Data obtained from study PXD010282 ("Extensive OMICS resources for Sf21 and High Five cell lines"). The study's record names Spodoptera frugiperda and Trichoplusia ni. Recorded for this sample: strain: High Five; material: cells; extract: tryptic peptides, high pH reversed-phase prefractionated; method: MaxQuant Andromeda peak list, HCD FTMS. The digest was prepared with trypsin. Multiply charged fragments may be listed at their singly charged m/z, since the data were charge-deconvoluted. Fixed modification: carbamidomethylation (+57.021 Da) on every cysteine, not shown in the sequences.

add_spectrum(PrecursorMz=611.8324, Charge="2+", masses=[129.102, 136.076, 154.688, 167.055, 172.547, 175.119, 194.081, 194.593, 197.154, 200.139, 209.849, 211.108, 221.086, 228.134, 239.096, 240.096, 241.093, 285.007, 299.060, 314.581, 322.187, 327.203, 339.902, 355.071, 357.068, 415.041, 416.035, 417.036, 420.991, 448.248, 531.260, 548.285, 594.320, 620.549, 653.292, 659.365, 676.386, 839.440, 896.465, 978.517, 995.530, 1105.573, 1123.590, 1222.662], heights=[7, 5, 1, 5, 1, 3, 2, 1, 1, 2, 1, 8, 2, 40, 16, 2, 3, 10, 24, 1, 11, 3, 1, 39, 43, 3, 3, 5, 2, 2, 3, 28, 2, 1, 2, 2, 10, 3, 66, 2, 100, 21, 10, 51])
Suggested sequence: VQVGYKPEFR
P(correct): 0.99
Modifications: none | Molecular formula: C57H87N15O15 | Mass error: -0.3 ppm | Protein: Hemolin (LOC113500009, A0A7E5W7H7) | Observed mass: 1221.650 Da
Fragment matches: 995.530 y8, 896.465 y7, 1222.662 precursor, 228.134 b2, 548.285 y4, 1105.573 y9-H2O, 322.187 y2, 1123.590 y9, 211.108 b2-NH3, 136.076 immonium Y, 839.440 y6, 531.260 y4-NH3, 327.203 b3, 175.119 y1, 200.139 a2